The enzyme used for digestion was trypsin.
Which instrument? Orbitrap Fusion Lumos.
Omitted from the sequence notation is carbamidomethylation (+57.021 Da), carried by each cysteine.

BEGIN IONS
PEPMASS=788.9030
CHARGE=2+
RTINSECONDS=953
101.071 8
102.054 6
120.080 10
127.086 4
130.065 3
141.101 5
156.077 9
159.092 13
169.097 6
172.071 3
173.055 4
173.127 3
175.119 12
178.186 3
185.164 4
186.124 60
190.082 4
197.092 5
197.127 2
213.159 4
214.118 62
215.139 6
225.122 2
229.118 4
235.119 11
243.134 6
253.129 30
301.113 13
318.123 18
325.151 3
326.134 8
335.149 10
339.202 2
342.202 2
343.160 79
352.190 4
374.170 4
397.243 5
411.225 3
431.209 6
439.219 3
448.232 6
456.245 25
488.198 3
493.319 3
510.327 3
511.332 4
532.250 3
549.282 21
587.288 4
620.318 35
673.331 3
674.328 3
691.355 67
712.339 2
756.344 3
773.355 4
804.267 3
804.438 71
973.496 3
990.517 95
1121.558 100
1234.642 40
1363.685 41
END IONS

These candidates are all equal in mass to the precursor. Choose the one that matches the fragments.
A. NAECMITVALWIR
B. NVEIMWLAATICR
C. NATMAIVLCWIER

NVEIMWLAATICR (B).

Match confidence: confident
Assigned peaks: 175.119 y1, 335.149 y2, 448.232 y3, 549.282 y4, 620.318 y5, 691.355 y6, 804.438 y7, 990.517 y8, 1121.558 y9, 1234.642 y10, 1363.685 y11, 214.118 b2, 343.160 b3, 456.245 b4, 587.288 b5, 318.123 y2-NH3, 431.209 y3-NH3, 532.250 y4-NH3, 674.328 y6-NH3, 973.496 y8-NH3, 197.092 b2-NH3, 325.151 b3-H2O, 326.134 b3-NH3, 439.219 b4-NH3, 756.344 b6-NH3, 186.124 a2, 197.127 int TI-H2O, 215.139 int TI, 225.122 int EI-H2O, 229.118 int VE, 243.134 int EI, 342.202 int VEI, 102.054 imm. E, 159.092 imm. W